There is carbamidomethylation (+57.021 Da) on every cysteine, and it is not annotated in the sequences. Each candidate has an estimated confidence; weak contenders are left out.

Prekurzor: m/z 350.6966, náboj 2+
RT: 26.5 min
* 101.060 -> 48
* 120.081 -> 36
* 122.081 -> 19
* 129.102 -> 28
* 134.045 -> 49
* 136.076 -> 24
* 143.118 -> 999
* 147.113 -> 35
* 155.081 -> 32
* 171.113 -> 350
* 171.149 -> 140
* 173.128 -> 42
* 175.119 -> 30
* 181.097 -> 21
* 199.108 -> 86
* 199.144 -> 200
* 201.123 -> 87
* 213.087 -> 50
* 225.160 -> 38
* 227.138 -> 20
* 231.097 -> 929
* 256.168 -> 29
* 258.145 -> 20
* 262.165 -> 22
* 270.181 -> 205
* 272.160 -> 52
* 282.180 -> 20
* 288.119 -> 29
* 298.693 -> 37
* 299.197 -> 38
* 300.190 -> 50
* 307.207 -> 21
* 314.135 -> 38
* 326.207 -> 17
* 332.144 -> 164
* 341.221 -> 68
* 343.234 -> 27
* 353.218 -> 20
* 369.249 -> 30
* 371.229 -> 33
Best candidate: GIVVTPD
Confidence in the match: 0.95
Lower-ranked matches: -
Modifications: none | Chemical formula: C31H53N7O11 | Calculated monoisotopic mass: 699.3803 Da | Share of listed intensity explained: 83% | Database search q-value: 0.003 | Protein: Cell surface glycoprotein CD200 receptor 2 (CD200R1L, Q6Q8B3) | Position in protein: 125-131 | Taxon: Homo sapiens | Residues whose order the peaks leave open: G1-I2
Peak annotations: 134.045 (y1), 143.118 (a2), 171.113 (b2), 171.149 (internal VV-CO), 173.128 (internal VT-CO), 181.097 (internal TP-H2O), 199.108 (internal TP), 199.144 (internal VV), 201.123 (internal VT), 213.087 (y2-H2O), 231.097 (y2), 270.181 (b3), 282.180 (internal VVT-H2O), 300.190 (internal VVT), 314.135 (y3-H2O), 332.144 (y3), 369.249 (b4)

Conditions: The peptides come from proteins digested with trypsin. Mass spectrometer Q Exactive HF, fragmentation HCD.